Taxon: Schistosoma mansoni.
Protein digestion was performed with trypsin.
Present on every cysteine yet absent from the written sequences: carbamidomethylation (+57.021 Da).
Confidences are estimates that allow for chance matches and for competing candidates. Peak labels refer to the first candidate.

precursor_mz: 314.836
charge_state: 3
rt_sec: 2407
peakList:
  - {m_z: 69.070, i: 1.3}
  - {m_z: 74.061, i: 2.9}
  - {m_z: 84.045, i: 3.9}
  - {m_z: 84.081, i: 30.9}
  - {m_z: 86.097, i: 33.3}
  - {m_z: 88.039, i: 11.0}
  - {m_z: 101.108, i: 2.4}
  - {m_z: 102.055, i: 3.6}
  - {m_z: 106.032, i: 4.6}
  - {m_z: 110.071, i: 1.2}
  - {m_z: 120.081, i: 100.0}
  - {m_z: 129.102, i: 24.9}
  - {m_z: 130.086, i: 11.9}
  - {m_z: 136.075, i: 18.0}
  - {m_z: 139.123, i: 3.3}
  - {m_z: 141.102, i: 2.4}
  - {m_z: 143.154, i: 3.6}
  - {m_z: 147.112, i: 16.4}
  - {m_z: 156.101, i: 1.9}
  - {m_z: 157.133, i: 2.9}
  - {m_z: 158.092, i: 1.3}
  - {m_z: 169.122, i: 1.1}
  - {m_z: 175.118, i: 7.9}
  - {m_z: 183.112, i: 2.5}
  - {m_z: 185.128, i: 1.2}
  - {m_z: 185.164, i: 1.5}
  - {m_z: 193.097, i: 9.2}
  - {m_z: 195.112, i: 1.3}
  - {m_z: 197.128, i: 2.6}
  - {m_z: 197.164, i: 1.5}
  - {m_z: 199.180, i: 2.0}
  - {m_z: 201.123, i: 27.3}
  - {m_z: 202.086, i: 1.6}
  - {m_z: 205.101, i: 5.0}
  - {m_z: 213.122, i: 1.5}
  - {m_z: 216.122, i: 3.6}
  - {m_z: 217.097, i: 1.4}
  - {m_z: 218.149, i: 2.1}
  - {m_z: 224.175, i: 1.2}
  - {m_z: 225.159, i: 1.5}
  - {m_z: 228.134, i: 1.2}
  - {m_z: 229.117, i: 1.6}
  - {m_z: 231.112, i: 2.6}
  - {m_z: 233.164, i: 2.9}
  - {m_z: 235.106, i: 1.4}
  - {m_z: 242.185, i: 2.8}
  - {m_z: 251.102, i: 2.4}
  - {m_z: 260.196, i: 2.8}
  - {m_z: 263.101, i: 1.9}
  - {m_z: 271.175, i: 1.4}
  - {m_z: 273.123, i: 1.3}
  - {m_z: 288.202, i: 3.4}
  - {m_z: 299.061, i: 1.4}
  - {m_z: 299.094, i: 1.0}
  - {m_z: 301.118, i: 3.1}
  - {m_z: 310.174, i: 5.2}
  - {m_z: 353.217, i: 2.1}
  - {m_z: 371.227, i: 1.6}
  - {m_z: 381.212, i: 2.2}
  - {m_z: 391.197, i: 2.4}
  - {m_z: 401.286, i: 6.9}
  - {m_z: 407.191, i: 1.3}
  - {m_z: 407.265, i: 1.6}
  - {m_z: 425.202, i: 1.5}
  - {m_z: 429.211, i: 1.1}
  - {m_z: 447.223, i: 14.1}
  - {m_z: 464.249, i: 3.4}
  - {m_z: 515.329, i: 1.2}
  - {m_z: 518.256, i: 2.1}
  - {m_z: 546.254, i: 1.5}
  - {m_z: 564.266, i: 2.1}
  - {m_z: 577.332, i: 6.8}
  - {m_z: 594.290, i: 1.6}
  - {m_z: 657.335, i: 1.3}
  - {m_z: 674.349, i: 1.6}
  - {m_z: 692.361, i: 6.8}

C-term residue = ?
K, lysine.

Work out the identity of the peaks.
74.061 y1^2
84.045 imm. E-18
84.081 imm. K-17
86.097 imm. L/I
88.039 imm. D
101.108 a1
102.055 imm. E
120.081 imm. F
129.102 y1-18
130.086 y1-17
136.075 imm. Y
147.112 y1
224.175 b2-18
225.159 b2-17
235.106 internal FD-28
242.185 b2
263.101 internal FD
310.174 y2
353.217 b3-18
371.227 b3
407.191 y3-18
425.202 y3

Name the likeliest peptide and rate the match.
1. KLEFDYK (prob. 0.95)